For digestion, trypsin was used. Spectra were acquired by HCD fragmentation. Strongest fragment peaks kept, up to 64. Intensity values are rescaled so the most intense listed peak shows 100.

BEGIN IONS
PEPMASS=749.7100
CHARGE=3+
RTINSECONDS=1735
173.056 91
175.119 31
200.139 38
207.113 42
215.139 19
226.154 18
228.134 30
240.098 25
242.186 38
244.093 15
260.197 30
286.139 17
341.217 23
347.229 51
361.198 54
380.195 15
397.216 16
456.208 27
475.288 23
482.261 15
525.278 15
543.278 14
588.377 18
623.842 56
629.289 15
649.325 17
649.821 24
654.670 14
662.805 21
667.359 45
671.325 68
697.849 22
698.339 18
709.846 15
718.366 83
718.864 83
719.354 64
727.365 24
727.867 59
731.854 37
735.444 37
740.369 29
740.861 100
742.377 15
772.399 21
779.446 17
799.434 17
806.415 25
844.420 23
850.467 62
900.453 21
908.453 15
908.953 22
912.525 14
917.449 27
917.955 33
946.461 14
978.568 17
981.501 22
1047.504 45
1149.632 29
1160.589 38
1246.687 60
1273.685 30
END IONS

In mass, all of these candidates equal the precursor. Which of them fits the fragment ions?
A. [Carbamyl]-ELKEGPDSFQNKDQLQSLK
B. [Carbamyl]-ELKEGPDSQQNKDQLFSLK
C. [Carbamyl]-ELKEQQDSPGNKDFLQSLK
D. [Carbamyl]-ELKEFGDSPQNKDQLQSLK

It's C: [Carbamyl]-ELKEQQDSPGNKDFLQSLK. Per candidate, the matched b and y ions number 9 for A, 10 for B, 16 for C and 9 for D.

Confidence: 0.99
Fragment ions: 173.06 b1; 242.19 y2-H2O; 260.20 y2; 286.14 b2; 347.23 y3; 475.29 y4; 543.28 b4; 588.38 y5; 623.84 y11++; 654.67 y17+++; 667.36 y12++; 735.44 y6; 844.42 y15-NH3++; 850.47 y7; 908.45 y16-H2O++; 908.95 y16-H2O++ isotope; 917.45 y16++; 917.96 y16++ isotope; 978.57 y8; 981.50 y17++; 1149.63 y10; 1246.69 y11